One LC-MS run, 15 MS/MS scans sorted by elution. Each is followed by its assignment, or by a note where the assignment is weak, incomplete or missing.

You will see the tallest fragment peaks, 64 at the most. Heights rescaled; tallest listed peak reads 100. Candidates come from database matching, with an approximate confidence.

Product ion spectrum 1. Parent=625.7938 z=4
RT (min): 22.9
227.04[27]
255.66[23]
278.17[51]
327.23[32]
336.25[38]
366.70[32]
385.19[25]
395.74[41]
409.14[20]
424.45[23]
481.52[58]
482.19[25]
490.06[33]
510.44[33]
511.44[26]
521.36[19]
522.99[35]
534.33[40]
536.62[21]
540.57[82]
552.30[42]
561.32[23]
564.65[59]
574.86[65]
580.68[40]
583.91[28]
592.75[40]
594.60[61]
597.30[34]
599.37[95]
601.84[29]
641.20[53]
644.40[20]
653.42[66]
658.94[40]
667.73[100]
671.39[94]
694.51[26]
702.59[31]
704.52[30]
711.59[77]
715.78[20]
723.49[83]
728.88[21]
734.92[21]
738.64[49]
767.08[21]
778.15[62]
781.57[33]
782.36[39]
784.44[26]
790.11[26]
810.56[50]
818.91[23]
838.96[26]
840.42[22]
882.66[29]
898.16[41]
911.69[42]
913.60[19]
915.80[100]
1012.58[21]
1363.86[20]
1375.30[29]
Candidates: no confident match
Observed mass: 2499.146 Da

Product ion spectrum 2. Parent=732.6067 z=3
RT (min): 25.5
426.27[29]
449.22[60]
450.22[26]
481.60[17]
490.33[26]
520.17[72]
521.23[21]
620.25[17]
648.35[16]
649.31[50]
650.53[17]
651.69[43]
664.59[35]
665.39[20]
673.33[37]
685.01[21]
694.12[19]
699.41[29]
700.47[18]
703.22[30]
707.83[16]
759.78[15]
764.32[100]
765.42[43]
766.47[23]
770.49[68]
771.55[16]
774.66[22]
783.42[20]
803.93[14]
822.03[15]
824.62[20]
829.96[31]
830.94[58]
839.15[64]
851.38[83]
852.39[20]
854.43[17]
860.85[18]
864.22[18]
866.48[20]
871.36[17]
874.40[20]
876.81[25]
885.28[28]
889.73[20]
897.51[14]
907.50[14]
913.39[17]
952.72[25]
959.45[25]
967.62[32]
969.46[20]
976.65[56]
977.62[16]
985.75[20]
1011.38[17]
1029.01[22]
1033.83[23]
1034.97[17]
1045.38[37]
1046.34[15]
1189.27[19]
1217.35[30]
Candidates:
* LLC[Carbamidomethyl]N[Ammonia-loss]GDNDC[Carbamidomethyl]GDQSDEANC[Carbamidomethyl]R - 0.40
* LLC[Carbamidomethyl]NGDN[Ammonia-loss]DC[Carbamidomethyl]GDQSDEANC[Carbamidomethyl]R - 0.30
* none of these - 0.30
The site of the modification is ambiguous.
Observed mass: 2194.798 Da
Matched peaks (top candidate): 449.22: y3, 520.17: y4, 649.31: y5, 764.32: y6, 851.38: y7, 426.27: y7^2, 490.33: y8^2, 885.28: b8, 1045.38: b9, 1217.35: b11, 673.33: b12^2, 839.15: b15^2, 874.40: b16^2, 1011.38: b18^2, 707.83: b13-18^2, 829.96: b15-18^2, 770.49: y13^2 or b7, 521.23: y4 iso1, 765.42: y6 iso1, 852.39: y7 iso1, 1046.34: b9 iso1

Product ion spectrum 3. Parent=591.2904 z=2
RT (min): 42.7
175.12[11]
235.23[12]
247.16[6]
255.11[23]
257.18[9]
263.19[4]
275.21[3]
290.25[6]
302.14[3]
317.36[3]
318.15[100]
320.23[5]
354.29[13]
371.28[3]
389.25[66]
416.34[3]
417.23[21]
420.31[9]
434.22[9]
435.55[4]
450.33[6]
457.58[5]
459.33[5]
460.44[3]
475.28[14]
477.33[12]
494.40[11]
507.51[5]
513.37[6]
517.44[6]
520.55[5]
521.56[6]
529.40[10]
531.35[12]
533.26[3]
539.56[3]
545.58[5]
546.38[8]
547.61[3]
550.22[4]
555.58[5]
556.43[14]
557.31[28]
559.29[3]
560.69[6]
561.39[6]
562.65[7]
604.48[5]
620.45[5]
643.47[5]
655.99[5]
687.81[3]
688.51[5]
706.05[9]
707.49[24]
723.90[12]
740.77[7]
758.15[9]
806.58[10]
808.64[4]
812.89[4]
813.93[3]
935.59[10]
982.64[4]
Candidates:
* N[Deamidated]MEVSVATTTK - 0.80
* none of these - 0.20
Observed mass: 1180.566 Da
Matched peaks: 450.33: y4, 620.45: y6, 707.49: y7, 354.29: y7^2, 806.58: y8, 935.59: y9, 247.16: b2, 475.28: b4

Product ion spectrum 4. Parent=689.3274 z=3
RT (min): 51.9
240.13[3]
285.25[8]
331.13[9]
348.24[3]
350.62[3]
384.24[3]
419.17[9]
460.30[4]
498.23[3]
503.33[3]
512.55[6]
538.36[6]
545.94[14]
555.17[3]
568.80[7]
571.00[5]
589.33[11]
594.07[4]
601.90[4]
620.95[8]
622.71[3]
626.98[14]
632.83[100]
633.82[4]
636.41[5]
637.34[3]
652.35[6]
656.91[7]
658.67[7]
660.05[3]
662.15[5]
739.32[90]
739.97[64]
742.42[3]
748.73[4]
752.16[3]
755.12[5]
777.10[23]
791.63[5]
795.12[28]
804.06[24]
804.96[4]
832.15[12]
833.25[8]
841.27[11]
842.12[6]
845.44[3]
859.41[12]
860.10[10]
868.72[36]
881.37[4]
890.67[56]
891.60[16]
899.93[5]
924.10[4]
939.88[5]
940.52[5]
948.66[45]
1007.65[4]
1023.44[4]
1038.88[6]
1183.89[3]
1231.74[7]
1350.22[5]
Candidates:
* VAC[Carbamidomethyl]EEPPFIENGAAN[Ammonia-loss]LHSK - 0.30
* VAC[Carbamidomethyl]EEPPFIEN[Ammonia-loss]GAANLHSK - 0.10
* none of these - 0.60
The site of the modification is ambiguous.
Observed mass: 2064.960 Da
Matched peaks (top candidate): 652.35: y6, 1023.44: y10, 512.55: y10^2, 568.80: y11^2, 739.32: y14^2, 804.06: y15^2, 868.72: y16^2, 948.66: y17^2, 632.83: y17^3, 331.13: b3, 460.30: b4, 589.33: b5, 795.12: y15-18^2, 859.41: y16-18^2, 626.98: y17-18^3 or y17-17^3

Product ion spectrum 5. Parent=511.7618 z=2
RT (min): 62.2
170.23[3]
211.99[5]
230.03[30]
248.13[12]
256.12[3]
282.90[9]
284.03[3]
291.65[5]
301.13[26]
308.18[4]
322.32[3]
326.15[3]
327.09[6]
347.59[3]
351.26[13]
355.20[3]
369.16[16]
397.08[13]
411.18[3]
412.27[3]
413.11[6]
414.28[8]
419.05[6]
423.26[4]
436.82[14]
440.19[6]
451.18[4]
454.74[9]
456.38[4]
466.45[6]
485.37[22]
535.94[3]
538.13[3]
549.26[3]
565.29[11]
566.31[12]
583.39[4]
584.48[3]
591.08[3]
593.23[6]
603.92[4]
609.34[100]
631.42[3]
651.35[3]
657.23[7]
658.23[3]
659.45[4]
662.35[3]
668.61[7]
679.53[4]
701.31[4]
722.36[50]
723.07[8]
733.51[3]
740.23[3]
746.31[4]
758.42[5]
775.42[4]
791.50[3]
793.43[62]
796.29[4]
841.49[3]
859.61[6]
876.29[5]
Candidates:
* NN[Deamidated]ALDFVTK - 0.65
* N[Deamidated]NALDFVTK - 0.35
The site of the modification is ambiguous.
Observed mass: 1021.509 Da
Matched peaks (top candidate): 248.13: y2, 609.34: y5, 722.36: y6, 793.43: y7, 454.74: y8^2, 230.03: b2, 301.13: b3, 414.28: b4, 211.99: b2-18, 758.42: b7-17, 397.08: b4-17 or y7^2

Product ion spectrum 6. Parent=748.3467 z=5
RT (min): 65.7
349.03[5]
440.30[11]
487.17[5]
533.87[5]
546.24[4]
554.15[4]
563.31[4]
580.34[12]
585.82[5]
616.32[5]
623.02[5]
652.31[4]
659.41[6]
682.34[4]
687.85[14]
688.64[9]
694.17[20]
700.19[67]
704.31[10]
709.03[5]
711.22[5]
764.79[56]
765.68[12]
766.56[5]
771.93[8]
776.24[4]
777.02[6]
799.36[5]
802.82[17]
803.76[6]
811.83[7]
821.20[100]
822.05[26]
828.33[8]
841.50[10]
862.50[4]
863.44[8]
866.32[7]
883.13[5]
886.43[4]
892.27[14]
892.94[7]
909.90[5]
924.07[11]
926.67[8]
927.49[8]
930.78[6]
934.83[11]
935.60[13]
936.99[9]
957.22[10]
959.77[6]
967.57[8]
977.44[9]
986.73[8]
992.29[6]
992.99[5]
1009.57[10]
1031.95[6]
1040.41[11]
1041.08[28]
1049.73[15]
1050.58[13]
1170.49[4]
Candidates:
* DHSHGPPLPQGPPPLLPMSC[Carbamidomethyl]SSC[Carbamidomethyl]QHATFGTN[Deamidated]GAQR - 0.80
* DHSHGPPLPQGPPPLLPMSC[Carbamidomethyl]SSC[Carbamidomethyl]QHATFGTNGAQ[Deamidated]R - 0.05
The site of the modification is ambiguous.
Observed mass: 3736.697 Da
Matched peaks (top candidate): 546.24: y5, 704.31: y7, 700.19: y19^3, 841.50: b8, 659.41: b13^2, 764.79: b15^2, 821.20: b16^2, 1040.41: y19-18^2, 1049.73: y19^2 or b20-18^2

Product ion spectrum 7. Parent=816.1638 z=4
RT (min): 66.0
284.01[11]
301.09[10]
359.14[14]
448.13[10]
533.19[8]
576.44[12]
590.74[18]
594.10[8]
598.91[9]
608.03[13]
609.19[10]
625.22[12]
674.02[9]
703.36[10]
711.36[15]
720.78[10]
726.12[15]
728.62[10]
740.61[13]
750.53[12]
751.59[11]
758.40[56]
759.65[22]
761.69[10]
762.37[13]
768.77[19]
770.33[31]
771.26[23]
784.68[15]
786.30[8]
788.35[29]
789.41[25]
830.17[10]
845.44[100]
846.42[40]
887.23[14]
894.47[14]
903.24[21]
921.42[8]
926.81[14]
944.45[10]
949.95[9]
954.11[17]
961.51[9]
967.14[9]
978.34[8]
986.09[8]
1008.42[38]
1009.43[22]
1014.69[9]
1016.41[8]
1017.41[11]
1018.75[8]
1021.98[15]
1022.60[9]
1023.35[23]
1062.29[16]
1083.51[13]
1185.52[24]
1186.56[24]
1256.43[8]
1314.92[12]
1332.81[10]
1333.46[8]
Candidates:
* DDKELQTNALVC[Carbamidomethyl]VENTTDLASILIKDADR picked at isotope +1 - 0.25
* none of these - 0.75
Observed mass: 3260.626 Da (M+1 peak)
Matched peaks: 608.03: y11^2, 1017.41: y18^2, 359.14: b3, 301.09: b5^2, 944.45: b8, 1008.42: y18-18^2, 711.36: b6-18

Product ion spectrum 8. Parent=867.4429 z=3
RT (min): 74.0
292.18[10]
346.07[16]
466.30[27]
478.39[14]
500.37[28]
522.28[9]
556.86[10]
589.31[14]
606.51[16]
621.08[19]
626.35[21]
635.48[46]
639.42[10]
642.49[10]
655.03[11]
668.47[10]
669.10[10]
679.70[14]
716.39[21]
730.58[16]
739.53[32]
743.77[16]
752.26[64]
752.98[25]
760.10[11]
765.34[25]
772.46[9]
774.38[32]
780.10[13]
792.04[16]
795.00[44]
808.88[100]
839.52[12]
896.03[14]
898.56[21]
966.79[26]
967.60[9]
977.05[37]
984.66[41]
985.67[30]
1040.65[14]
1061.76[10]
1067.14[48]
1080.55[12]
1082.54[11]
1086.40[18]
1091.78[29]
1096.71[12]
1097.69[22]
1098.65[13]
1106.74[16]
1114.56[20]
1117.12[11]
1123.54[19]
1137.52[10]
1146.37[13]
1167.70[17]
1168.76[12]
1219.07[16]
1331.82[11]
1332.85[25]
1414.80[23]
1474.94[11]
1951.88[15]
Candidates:
* GAYQN[Deamidated]NEIKHIYAISSAALSASYK - 0.15
* GAYQNN[Deamidated]EIKHIYAISSAALSASYK - 0.15
* GAYQ[Deamidated]NNEIKHIYAISSAALSASYK - 0.05
* none of these - 0.65
The site of the modification is ambiguous.
Observed mass: 2599.307 Da
Matched peaks (top candidate): 668.47: y6, 739.53: y7, 984.66: y10, 1097.69: y11, 1331.82: y13, 292.18: b3, 635.48: b11^2, 478.39: b12^3, 752.26: b13^2, 808.88: b14^2, 896.03: b16^2, 1067.14: b20^2, 1414.80: b12-18, 1146.37: b22^2 or y21-18^2, 985.67: y10 iso1, 1098.65: y11 iso1

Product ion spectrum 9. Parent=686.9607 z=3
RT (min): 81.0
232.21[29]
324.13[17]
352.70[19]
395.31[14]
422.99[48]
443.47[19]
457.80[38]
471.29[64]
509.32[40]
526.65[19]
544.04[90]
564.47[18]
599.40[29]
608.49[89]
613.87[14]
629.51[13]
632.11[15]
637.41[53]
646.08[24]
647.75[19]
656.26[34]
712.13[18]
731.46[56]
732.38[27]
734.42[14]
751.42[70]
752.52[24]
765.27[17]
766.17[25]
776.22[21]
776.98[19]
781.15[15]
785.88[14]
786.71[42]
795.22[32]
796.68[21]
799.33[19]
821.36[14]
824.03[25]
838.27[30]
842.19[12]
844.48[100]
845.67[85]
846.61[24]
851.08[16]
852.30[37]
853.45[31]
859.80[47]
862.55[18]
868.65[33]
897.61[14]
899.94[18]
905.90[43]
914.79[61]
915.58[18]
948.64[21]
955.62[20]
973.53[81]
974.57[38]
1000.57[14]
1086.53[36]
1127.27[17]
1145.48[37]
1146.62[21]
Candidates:
* C[Carbamidomethyl]YFPYLEN[Deamidated]GYNQNYGR - 0.98
Monoisotopic mass: 2057.8578 Da; Precursor error: +1.2 ppm; Backbone bonds with an ion: 11 of 15; Observed mass: 2057.860 Da
Matched peaks: 232.21: y2, 395.31: y3, 509.32: y4, 637.41: y5, 751.42: y6, 457.80: y7^2, 1086.53: y9, 544.04: y9^2, 608.49: y10^2, 795.22: y13^2, 868.65: y14^2, 324.13: b2, 471.29: b3, 731.46: b5, 844.48: b6, 973.53: b7, 1145.48: b9, 712.13: b11^2, 776.22: b12^2, 914.79: b14^2, 734.42: y6-17, 599.40: y10-18^2, 564.47: b9-18^2, 646.08: b10-18^2, 824.03: b13-18^2, 732.38: b5 iso1, 752.52: y6 iso1, 974.57: b7 iso1, 1146.62: b9 iso1

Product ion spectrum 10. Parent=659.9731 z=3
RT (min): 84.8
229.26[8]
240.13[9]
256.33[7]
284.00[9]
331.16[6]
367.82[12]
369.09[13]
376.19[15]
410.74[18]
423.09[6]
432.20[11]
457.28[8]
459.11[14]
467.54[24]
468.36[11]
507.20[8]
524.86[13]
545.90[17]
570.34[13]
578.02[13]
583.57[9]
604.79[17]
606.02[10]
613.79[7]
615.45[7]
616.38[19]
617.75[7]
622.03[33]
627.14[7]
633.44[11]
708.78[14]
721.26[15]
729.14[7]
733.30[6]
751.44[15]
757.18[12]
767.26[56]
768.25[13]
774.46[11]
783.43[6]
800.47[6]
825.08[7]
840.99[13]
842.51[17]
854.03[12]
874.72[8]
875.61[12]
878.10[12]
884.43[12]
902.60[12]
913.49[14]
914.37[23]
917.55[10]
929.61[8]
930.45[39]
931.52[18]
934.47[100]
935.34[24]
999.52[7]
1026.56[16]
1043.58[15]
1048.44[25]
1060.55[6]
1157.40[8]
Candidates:
* LPQQANDYLN[Ammonia-loss]SFNWER - 0.35
* none of these - 0.65
Observed mass: 1976.897 Da
Matched peaks: 751.44: y5, 376.19: y5^2, 1048.44: y8, 524.86: y8^2, 721.26: y11^2, 884.43: y14^2, 767.26: b7, 930.45: b8, 1043.58: b9, 902.60: b15^2, 733.30: y5-18, 768.25: b7 iso1, 931.52: b8 iso1

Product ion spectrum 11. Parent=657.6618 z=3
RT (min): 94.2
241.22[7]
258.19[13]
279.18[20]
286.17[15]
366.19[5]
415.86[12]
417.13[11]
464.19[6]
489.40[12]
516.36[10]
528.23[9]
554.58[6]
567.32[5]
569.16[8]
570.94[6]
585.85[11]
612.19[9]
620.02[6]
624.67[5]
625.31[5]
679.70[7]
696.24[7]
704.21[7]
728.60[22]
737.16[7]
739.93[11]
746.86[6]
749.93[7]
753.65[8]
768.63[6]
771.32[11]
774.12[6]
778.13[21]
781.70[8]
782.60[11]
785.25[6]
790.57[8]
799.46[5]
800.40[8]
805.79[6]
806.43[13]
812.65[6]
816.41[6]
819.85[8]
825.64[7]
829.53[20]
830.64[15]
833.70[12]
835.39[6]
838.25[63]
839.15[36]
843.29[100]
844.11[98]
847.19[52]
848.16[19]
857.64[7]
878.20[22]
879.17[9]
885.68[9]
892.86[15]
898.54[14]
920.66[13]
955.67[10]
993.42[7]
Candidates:
* WVMVPM[Oxidation]MSLHHLTIPY - 0.50
* WVMVPMM[Oxidation]SLHHLTIPY - 0.45
The site of the modification is ambiguous.
Observed mass: 1969.964 Da
Matched peaks (top candidate): 279.18: y2, 993.42: y8, 728.60: y12^2, 778.13: y13^2, 843.29: y14^2, 892.86: y15^2, 286.17: b2, 417.13: b3, 516.36: b4, 739.93: b12^2, 790.57: b13^2, 847.19: b14^2, 838.25: b14-18^2, 258.19: a2

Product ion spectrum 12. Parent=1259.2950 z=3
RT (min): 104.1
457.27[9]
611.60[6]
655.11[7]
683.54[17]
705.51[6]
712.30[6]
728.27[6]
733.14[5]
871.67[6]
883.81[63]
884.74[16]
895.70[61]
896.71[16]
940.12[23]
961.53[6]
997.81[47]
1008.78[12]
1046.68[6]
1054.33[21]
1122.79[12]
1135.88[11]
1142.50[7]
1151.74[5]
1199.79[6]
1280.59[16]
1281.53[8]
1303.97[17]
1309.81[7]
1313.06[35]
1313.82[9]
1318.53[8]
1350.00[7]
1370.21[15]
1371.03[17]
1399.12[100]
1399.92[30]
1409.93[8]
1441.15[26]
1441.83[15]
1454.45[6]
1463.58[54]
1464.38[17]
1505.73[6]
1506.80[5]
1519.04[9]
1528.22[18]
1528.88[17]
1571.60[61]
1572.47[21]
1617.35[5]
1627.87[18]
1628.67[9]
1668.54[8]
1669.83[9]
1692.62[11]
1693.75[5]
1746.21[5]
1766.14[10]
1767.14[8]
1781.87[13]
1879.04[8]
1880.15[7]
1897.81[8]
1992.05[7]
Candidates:
* VEYELSEEGDEPQYLDLPSTATSVNIPDLLPGRK picked at isotope +1 - 0.85
* none of these - 0.15
Monoisotopic mass: 3773.8523 Da; Backbone bonds with an ion: 23 of 33; Observed mass: 3774.863 Da (M+1 peak)
Matched peaks: 457.27: y4, 683.54: y6, 895.70: y8, 1008.78: y9, 1122.79: y10, 611.60: y11^2, 655.11: y12^2, 1409.93: y13, 705.51: y13^2, 1766.14: y17, 883.81: y17^2, 1879.04: y18, 940.12: y18^2, 997.81: y19^2, 1135.88: y21^2, 1199.79: y22^2, 1313.06: y24^2, 1370.21: y25^2, 1399.12: y26^2, 1463.58: y27^2, 1528.22: y28^2, 1571.60: y29^2, 1627.87: y30^2, 1692.62: y31^2, 1151.74: b10, 1280.59: b11, 1505.73: b13, 1668.54: b14, 1781.87: b15, 1441.15: b26^2, 1303.97: y24-18^2, 1454.45: y27-18^2, 1519.04: y28-18^2, 961.53: b8-18, 1992.05: b17-18, 1054.33: y20^2 or b18^2, 896.71: y8 iso1, 1281.53: b11 iso1, 1506.80: b13 iso1, 1767.14: y17 iso1, 1880.15: y18 iso1

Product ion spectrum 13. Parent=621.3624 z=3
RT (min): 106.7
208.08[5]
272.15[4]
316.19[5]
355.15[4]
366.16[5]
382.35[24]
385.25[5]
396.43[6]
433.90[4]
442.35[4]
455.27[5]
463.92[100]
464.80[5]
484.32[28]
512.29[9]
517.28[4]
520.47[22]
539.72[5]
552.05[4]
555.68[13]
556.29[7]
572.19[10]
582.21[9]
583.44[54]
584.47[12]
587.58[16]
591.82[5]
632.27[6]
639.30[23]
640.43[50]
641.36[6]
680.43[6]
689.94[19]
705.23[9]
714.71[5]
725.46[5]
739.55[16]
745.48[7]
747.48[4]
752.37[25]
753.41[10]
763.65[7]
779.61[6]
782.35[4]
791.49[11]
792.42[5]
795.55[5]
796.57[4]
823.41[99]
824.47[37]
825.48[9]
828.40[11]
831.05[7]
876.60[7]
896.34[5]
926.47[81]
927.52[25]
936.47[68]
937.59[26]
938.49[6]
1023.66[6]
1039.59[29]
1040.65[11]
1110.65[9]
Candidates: unidentified
Observed mass: 1861.065 Da

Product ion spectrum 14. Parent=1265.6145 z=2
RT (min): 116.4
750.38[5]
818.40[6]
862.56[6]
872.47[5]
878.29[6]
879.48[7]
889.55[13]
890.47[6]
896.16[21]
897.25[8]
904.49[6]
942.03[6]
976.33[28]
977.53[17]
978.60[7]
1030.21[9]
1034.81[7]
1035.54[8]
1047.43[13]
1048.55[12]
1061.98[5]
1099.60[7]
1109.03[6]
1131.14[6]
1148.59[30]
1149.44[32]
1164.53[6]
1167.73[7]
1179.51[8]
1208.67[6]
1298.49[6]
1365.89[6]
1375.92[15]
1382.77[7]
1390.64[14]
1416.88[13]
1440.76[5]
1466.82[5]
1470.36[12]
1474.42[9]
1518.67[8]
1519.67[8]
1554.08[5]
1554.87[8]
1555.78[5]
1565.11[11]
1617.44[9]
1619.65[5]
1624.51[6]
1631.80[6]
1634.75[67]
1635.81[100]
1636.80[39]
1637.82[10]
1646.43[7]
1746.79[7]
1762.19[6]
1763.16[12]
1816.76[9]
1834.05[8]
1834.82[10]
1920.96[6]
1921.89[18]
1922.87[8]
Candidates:
* NSLFFSAQ[Deamidated]PFEITASTNNEGNLK - 0.40
* N[Deamidated]SLFFSAQPFEITASTNNEGNLK - 0.25
* none of these - 0.35
The site of the modification is ambiguous.
Observed mass: 2529.214 Da
Matched peaks (top candidate): 889.55: y8, 1047.43: y10, 1148.59: y11, 1390.64: y13, 1634.75: y15, 1834.82: y17, 1921.89: y18, 1208.67: y22^2, 1746.79: y16-17, 1816.76: y17-18, 750.38: b7-17, 878.29: b8-18, 879.48: b8-17, 976.33: y9 or b9-17, 890.47: y8 iso1, 1922.87: y18 iso1

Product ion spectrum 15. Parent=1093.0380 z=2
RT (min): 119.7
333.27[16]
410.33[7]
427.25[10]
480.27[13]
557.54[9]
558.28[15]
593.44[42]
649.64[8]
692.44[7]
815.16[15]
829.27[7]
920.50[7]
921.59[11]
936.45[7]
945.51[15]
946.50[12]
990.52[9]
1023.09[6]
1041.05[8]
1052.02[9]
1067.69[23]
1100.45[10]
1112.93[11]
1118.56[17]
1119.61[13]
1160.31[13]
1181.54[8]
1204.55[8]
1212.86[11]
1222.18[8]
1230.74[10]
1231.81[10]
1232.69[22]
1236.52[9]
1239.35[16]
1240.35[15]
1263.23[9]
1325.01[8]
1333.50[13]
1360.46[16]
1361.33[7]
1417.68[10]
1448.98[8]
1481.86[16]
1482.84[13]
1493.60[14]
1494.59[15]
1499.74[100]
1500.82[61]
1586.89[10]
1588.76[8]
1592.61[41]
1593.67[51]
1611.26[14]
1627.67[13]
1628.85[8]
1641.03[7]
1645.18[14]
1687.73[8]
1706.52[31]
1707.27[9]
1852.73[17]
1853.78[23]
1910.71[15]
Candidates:
* [Formyl]-ILGDMQPGDYFDLVLFGTR - 0.90
Monoisotopic mass: 2184.0561 Da; Precursor error: +2.4 ppm; Backbone bonds with an ion: 10 of 18; Observed mass: 2184.061 Da
Matched peaks: 333.27: y3, 480.27: y4, 593.44: y5, 692.44: y6, 920.50: y8, 1067.69: y9, 1230.74: y10, 1499.74: y13, 1627.67: y14, 427.25: b4, 558.28: b5, 1118.56: b10, 1493.60: b13, 1592.61: b14, 1852.73: b16, 1481.86: y13-18, 410.33: b4-17, 1100.45: b10-18, 1687.73: b15-18, 1119.61: b10 iso1, 1482.84: y13-18 iso1, 1494.59: b13 iso1, 1500.82: y13 iso1, 1593.67: b14 iso1, 1628.85: y14 iso1, 1853.78: b16 iso1

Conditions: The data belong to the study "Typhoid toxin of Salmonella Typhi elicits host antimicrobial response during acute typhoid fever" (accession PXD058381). Sample origin: Homo sapiens. Plasma immunodepleted of 14 abundant proteins (MARS-14), acetone precipitated, S-Trap trypsin digestion; nanoLC (125 min gradient, C18) on Orbitrap Elite, label-free quantification with MaxQuant. Digestion enzyme: trypsin. The instrument in this experiment was LTQ Orbitrap Elite; ions were fragmented by CID. MS2 resolution: low (0.5 m/z tolerance).